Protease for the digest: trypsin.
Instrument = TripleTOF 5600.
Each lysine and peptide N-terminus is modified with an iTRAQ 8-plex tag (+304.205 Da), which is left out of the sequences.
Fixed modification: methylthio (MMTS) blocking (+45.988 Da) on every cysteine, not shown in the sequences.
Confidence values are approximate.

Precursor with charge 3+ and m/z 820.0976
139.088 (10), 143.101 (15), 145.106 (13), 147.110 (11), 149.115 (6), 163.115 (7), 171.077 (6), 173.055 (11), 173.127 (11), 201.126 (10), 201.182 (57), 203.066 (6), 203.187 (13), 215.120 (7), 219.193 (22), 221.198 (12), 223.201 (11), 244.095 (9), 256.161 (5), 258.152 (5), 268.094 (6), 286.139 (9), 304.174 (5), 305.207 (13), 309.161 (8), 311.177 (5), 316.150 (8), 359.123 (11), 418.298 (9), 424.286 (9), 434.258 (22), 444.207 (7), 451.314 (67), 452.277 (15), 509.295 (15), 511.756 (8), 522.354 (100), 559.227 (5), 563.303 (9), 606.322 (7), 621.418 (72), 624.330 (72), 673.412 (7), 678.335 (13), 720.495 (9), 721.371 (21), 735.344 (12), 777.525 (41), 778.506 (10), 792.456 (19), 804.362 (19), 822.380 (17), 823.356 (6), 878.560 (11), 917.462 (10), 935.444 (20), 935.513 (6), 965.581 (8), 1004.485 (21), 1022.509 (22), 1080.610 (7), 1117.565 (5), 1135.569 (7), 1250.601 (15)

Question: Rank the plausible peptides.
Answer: EEDGSLSLDGADSTGVVAK
How sure: 0.99

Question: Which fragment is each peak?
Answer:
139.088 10 unknown
143.101 15 unknown
145.106 13 unknown
147.110 11 unknown
149.115 6 unknown
163.115 7 unknown
171.077 6 unknown
173.055 11 int DG
173.127 11 unknown
201.126 10 unknown
201.182 57 unknown
203.066 6 int DS
203.187 13 unknown
215.120 7 unknown
219.193 22 unknown
221.198 12 unknown
223.201 11 unknown
244.095 9 unknown
256.161 5 unknown
258.152 5 unknown
268.094 6 unknown
286.139 9 int LDG
304.174 5 unknown
305.207 13 unknown
309.161 8 unknown
311.177 5 unknown
316.150 8 int SLD
359.123 11 unknown
418.298 9 unknown
424.286 9 unknown
434.258 22 b1
444.207 7 unknown
451.314 67 y1
452.277 15 unknown
509.295 15 unknown
511.756 8 unknown
522.354 100 y2
559.227 5 unknown
563.303 9 b2
606.322 7 unknown
621.418 72 y3
624.330 72 unknown
673.412 7 unknown
678.335 13 b3
720.495 9 y4
721.371 21 unknown
735.344 12 b4
777.525 41 y5
778.506 10 unknown
792.456 19 unknown
804.362 19 b5-H2O
822.380 17 b5
823.356 6 unknown
878.560 11 y6
917.462 10 b6-H2O
935.444 20 b6
935.513 6 unknown
965.581 8 y7
1004.485 21 b7-H2O
1022.509 22 b7
1080.610 7 y8
1117.565 5 b8-H2O
1135.569 7 b8
1250.601 15 b9

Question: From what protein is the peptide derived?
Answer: Transcription intermediary factor 1-beta (TRIM28, Q13263), residues 677 to 695.

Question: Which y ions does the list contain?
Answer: y1, y2, y3, y4, y5, y6, y7 and y8.

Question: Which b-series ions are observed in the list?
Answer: b1, b2, b3, b4, b5, b6, b7, b8 and b9.